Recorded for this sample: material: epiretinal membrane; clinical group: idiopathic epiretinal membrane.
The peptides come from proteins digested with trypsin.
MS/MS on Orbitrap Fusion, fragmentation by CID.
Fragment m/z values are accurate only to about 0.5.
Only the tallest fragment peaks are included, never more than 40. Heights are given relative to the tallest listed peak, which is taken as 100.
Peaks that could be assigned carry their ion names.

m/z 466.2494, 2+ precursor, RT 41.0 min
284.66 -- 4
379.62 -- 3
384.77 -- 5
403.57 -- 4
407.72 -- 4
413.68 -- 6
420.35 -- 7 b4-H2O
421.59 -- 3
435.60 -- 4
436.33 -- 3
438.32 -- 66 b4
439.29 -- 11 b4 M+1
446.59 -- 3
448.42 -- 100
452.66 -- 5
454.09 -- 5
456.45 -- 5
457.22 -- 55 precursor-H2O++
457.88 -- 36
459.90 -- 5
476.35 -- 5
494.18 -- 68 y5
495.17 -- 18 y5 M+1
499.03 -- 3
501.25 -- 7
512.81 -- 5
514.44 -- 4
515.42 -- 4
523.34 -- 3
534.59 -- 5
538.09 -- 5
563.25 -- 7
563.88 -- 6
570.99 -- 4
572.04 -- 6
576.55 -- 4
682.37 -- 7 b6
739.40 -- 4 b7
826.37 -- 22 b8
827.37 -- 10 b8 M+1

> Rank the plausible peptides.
{"VPQIPFGSS": "98%"}

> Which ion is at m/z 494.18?
The ion y5 gives the peak at m/z 494.18; it corresponds to the last 5 residues (PFGSS), charge 1+.

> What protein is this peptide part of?
Nidogen-1 (NID1, P14543), residues 556 to 564.

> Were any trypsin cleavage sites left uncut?
None were missed.